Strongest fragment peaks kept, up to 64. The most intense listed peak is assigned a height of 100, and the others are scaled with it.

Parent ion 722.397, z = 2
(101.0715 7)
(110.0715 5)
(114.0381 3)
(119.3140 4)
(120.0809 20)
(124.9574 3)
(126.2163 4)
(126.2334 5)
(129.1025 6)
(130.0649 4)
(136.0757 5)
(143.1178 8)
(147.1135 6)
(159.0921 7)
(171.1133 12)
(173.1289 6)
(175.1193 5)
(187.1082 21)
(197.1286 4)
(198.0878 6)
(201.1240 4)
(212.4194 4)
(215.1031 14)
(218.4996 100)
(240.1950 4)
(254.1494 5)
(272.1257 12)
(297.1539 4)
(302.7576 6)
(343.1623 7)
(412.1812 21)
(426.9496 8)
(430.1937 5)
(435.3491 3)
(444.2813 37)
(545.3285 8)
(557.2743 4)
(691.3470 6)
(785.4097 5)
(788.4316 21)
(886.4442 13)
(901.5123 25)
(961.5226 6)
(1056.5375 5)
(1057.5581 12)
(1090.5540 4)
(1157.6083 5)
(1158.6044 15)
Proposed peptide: DVQSILGWTPSLK 0.99
Mods: none
Monoisotopic mass: 1442.7769 Da
Bonds covered: 8 of 12
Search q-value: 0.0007
From protein: Cytoplasmic aconitate hydratase (Irp-1A, Q9NFX3)
Protein positions: 62-74
Protein's organism: Drosophila melanogaster
Order taken from the database: D1-V2, G7-W8, P10-L12
Peak annotations:
imm. Q 101.0715
y1-18 129.1025
y1 147.1135
imm. W 159.0921
a2 187.1082
b2 215.1031
b3 343.1623
b4-18 412.1812
b4 430.1937
y4 444.2813
y5 545.3285
y7 788.4316
y8 901.5123

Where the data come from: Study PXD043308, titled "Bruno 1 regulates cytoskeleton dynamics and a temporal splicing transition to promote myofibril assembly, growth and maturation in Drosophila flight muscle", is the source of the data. The sample material stems from Drosophila melanogaster. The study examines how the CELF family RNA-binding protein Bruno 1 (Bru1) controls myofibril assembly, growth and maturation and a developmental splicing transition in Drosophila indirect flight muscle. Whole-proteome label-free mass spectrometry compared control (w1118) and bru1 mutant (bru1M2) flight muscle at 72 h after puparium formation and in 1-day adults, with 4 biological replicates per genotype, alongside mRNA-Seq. Protein digestion was performed with trypsin. How were the spectra acquired? On Q Exactive HF, using HCD.